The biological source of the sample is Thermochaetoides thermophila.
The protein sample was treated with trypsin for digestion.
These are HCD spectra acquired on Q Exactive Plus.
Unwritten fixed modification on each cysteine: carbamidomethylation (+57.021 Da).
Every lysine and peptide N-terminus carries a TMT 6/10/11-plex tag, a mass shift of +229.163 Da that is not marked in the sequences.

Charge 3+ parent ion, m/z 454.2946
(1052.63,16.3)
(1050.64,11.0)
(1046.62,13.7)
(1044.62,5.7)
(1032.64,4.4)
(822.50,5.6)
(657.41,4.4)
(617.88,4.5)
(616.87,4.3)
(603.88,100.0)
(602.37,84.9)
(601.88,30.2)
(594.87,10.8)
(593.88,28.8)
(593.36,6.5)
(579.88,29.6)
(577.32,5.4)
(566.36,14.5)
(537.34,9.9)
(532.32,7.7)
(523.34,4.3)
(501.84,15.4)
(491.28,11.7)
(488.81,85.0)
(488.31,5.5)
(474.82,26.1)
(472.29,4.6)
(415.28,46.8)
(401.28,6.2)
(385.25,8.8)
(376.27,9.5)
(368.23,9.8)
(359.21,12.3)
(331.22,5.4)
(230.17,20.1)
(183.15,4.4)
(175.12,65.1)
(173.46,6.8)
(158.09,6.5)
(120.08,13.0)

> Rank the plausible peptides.
ELKFPLR
Est. probability: 0.99
Close rivals: none found

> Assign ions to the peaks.
120.08 (Imm-F), 158.09 (y1-NH3), 175.12 (y1), 230.17 (whole tag), 331.22 (a1), 359.21 (b1), 368.23 (y3-NH3), 385.25 (y3), 415.28 (b3++), 472.29 (b2), 488.81 (b4++), 501.84 (y6++), 532.32 (y4), 537.34 (b5++), 593.88 (b6++)

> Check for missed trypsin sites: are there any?
The peptide has 1, after K3.

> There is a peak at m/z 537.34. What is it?
Identity of m/z 537.34: b5++ - the first 5 residues (ELKFP), charge 2+.

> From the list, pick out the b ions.
b1, b2, b3, b4, b5 and b6.

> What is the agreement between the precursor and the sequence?
Theoretical m/z 454.2954; mass error -1.8 ppm.